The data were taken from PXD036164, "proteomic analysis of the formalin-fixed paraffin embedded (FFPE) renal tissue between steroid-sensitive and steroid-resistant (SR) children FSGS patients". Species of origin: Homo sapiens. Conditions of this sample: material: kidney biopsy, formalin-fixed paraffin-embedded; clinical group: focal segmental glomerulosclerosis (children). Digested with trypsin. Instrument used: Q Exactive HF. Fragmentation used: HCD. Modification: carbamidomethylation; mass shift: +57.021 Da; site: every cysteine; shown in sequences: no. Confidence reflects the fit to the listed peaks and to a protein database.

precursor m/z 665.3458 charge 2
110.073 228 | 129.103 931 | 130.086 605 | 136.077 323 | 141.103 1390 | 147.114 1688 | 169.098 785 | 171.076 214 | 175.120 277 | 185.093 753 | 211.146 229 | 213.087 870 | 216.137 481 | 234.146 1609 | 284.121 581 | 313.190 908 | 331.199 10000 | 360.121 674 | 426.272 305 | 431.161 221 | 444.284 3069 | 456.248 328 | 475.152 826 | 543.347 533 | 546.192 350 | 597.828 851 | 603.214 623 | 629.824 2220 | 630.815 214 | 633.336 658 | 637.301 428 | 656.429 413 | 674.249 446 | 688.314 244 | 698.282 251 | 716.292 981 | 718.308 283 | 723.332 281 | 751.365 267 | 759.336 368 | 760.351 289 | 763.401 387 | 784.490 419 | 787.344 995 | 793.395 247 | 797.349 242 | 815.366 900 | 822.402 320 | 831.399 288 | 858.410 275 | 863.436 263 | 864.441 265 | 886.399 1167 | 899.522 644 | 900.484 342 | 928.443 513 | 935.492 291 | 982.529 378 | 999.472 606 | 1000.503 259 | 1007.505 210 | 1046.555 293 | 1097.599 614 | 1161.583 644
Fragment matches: y1 +K (147.114) | y2 +S (234.146) | y3 +P (331.199) | y4 +L (444.284) | y5 +V (543.347) | y6 +L (656.429) | y7 +Q (784.490) | y8 +D (899.522) | y9 +M[+15.9949] (1046.555) | y10 +D (1161.583) | y11++ +P (629.824) | b2 +AP (169.098) | b3 +D (284.121) | b4 +M[+15.9949] (431.161) | b5 +D (546.192) | b6 +Q (674.249) | b7 +L (787.344) | b8 +V (886.399) | b9 +L (999.472) | y1-H2O (129.103) | y1-NH3 (130.086) | y2-H2O (216.137) | y3-H2O (313.190) | y4-H2O (426.272) | y11-CH4SO++ (597.828) | b7-CH4SO (723.332) | b8-CH4SO (822.402) | b9-CH4SO (935.492) | a2 (141.103) | a7 (759.336) | a8 (858.410) | int PS (185.093) | int LP (211.146) | int PD (213.087) | int PDM[+15.9949] (360.121) | int DQLV (456.248) | int PDM[+15.9949]D (475.152) | int PDM[+15.9949]DQ (603.214) | int PDM[+15.9949]DQL (716.292)
Match: APDM[+15.9949]DQLVLPSK (very strong)
PTMs: oxidation on M4 | Elemental formula: C57H96N14O20S | Calculated mass: 1328.6646 Da | Bonds covered: 11 of 11 | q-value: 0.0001 | Source protein: Mitochondrial amidoxime reducing component 2 (MTARC2, Q969Z3) | Protein's organism: Homo sapiens | Measured neutral mass: 1328.677 Da